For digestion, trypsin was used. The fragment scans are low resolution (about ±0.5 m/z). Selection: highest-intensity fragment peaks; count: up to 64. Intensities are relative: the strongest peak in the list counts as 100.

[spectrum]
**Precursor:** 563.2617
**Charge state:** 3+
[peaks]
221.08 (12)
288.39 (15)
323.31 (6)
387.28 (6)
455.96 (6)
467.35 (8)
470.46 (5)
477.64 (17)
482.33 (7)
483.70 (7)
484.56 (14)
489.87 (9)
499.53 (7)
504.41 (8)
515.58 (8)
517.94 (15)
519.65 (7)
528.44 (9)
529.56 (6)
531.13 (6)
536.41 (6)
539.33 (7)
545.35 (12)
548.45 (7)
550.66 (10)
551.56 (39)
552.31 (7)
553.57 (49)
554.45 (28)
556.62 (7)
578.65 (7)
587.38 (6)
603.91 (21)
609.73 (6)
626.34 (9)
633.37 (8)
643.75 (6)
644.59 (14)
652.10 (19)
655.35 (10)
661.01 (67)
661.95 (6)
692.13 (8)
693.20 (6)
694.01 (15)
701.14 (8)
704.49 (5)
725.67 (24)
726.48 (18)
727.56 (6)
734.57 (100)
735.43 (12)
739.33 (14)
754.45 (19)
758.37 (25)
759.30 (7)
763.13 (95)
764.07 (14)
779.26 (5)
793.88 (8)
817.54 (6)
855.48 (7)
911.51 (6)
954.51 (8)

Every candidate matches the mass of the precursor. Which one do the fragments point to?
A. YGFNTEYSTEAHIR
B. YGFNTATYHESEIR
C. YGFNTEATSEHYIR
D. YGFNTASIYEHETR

Answer: B, YGFNTATYHESEIR. Counting the matched b and y ions gives 10 for A, 14 for B, 9 for C and 8 for D.

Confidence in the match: very strong
Peak labels:
b2 221.08
y2 288.39
y7++ 467.35
b4 482.33
y4 504.41
y8++ 517.94
b9++ 528.44
y9++ 553.57
y10++ 603.91
a6 626.34
y5 633.37
y11++ 661.01
b12++ 701.14
y12++ 734.57
y13++ 763.13